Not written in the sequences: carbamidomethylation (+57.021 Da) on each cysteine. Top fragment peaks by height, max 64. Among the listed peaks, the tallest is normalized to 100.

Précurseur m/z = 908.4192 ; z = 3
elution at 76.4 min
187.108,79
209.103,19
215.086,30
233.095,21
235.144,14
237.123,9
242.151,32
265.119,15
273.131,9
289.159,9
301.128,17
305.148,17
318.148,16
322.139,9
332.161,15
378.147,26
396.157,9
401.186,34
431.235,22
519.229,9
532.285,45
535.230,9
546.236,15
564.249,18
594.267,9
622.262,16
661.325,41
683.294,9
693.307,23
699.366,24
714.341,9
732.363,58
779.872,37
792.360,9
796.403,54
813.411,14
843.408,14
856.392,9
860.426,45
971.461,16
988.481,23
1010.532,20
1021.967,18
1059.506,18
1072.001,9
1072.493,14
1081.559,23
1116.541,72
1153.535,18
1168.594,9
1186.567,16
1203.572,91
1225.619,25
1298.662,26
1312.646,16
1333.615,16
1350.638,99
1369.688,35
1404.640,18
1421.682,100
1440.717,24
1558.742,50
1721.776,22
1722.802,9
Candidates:
  SVMTYVSAYYHAFSGAQQAETAANR | 0.99
Modified residues: none; Formula: C119H175N33O39S; Precursor error: -3.2 ppm; Cleavages seen: 17 of 24; Protein match: F-actin cross-linking protein (DPMN_090261, A0A9D4KXE1); Location: 236-260; Observed mass: 2722.236 Da; Order taken from the database: S1-V2, T4-V6, S7-Y9, N24-R25
Peak assignments: 187.108 b2, 209.103 int. HA, 215.086 int. MT-18, 233.095 int. MT, 237.123 int. TY-28, 265.119 int. TY, 289.159 y2, 301.128 int. YH, 318.148 b3, 322.139 int. SAY, 332.161 int. VMT, 378.147 int. MTY-18, 396.157 int. MTY, 401.186 b4-18, 431.235 y4, 532.285 y5, 535.230 int. AYYH, 564.249 b5-18, 661.325 y6, 732.363 y7, 779.872 y15^2, 843.408 y8-17, 860.426 y8, 971.461 y9-17, 988.481 y9, 1021.967 y19^2, 1059.506 y10, 1116.541 y11, 1203.572 y12, 1333.615 y13-17, 1350.638 y13, 1404.640 y14-17, 1421.682 y14, 1558.742 y15, 1721.776 y16

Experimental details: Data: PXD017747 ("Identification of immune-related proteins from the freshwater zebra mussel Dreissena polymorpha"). Sample organism: Dreissena polymorpha. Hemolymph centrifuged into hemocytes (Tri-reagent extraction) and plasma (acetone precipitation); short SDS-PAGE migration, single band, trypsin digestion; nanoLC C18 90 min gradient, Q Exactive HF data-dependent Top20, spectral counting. Proteolysis was carried out with trypsin. The mass spectrometer was Q Exactive HF.